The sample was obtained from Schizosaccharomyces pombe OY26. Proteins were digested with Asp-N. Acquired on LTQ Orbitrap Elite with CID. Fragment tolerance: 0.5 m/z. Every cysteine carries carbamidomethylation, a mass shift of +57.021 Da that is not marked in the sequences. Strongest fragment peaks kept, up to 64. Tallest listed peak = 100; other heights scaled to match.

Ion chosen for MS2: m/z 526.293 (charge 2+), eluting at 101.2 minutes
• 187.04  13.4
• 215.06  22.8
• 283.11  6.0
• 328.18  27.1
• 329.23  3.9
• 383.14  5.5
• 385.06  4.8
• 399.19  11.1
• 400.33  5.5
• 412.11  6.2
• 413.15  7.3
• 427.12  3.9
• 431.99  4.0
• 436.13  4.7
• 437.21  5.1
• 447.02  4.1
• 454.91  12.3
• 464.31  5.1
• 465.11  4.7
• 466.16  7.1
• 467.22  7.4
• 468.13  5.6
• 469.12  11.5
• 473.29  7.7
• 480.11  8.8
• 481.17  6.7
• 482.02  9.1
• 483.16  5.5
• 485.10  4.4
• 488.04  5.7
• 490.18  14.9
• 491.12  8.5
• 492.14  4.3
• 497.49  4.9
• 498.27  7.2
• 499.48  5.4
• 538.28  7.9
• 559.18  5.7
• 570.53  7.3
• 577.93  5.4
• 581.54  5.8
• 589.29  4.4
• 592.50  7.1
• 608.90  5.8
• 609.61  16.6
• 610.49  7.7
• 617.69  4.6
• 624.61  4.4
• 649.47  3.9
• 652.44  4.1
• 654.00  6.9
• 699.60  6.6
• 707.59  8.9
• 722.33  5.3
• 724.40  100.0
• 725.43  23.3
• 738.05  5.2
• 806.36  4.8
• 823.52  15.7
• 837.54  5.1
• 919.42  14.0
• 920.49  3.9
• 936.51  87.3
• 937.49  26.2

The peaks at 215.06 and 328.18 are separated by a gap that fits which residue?
Subtraction gives 113.12, which matches the residue mass of leucine or isoleucine (L/I) (113.08).

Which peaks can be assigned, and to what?
y7 724.40, y8 837.54, y9 936.51, b2 215.06, b3 328.18, b5 538.28, b6 652.44, b8 823.52, y4-NH3 383.14, b8-NH3 806.36, a2 187.04, b9-NH3 or y9-NH3 919.42, y7 isotope 725.43, y9 isotope 937.49

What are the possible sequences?
DVIPINGNIP (85%); alternatively VDIPINGNIP (10%)

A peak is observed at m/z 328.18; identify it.
Ion: b3. m/z: 328.18. Corresponds to the first 3 residues (DVI), charge 1+.

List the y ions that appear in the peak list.
y7, y8 and y9.

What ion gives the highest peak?
The m/z 724.40 peak is y7, meaning the last 7 residues (PINGNIP), charge 1+.

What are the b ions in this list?
b2, b3, b5, b6 and b8.